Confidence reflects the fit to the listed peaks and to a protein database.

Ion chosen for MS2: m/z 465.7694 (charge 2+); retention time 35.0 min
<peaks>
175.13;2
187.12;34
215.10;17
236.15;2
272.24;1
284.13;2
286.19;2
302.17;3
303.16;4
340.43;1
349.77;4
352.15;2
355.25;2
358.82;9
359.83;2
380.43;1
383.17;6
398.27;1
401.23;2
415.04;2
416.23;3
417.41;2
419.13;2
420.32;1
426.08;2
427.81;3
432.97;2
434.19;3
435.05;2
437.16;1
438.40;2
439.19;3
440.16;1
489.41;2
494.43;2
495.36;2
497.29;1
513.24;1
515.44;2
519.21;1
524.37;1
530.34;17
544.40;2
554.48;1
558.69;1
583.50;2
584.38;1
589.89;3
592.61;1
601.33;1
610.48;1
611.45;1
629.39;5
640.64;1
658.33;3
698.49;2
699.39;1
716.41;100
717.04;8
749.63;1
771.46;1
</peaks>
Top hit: TISVNIQR (confident)
Matched intensity: 68% | Backbone bonds with an ion: 5 of 7 | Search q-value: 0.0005
Peaks accounted for: 303.16 (y2) | 416.23 (y3) | 530.34 (y4) | 629.39 (y5) | 716.41 (y6) | 358.82 (y6^2) | 215.10 (b2) | 302.17 (b3) | 286.19 (y2-NH3) | 383.17 (b4-H2O) | 187.12 (a2)

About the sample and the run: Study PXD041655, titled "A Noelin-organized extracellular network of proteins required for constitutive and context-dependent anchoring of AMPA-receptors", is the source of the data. Species in the dataset: Mus musculus and Rattus norvegicus. Recorded for this sample: method: Orbitrap Elite, nanoLC-MS/MS, CID top-10, positive; genotype: wild type; treatment: affinity purification with anti-His-tag antibody. Proteins were subjected to digestion with trypsin. Fragmentation technique: CID. Low-resolution MS/MS; allow 0.5 m/z on fragment masses.